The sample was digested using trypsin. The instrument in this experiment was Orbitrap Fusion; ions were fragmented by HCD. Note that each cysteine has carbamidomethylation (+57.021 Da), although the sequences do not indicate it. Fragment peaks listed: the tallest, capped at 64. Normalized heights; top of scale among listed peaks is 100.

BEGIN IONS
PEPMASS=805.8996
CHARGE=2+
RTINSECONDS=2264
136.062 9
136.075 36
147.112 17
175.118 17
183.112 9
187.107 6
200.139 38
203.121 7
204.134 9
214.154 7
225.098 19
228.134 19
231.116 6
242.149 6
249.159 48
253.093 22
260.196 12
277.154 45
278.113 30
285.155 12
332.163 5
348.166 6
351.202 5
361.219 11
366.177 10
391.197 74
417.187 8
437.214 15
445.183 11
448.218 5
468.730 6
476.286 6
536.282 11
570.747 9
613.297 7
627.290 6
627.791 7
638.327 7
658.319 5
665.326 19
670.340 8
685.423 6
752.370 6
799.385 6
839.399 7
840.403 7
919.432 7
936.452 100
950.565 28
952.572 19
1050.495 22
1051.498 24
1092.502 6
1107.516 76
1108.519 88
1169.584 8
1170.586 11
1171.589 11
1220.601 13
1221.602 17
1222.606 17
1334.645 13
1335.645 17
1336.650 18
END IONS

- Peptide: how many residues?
  Peptide length = 14 residues.

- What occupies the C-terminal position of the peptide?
  Arginine (R)

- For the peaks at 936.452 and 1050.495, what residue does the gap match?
  Peak-to-peak difference 114.043; matches asparagine (N), residue mass 114.043.

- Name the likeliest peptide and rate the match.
  IYNIGNPSNNYSVR
Estimated probability: 99%

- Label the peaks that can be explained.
  y1 +R 175.118, y3 +SV 361.219, y5 +NY 638.327, y6 +N 752.370, y7 +S 839.399, y8 +P 936.452, y8++ 468.730, y9 +N 1050.495, y10 +G 1107.516, y11 +I 1220.601, y12 +N 1334.645, b2 +IY 277.154, b3 +N 391.197, y8-NH3 919.432, b6-NH3 658.319, a2 249.159, internal SV 187.107, internal NI-CO 200.139, internal NI 228.134, internal YN 278.113, internal NIG 285.155, internal YNIG 448.218, Y immonium 136.075, y9 isotope 1051.498, y10 isotope 1108.519, y11 isotope 1221.602, y11 2nd isotope 1222.606, y12 isotope 1335.645, y12 2nd isotope 1336.650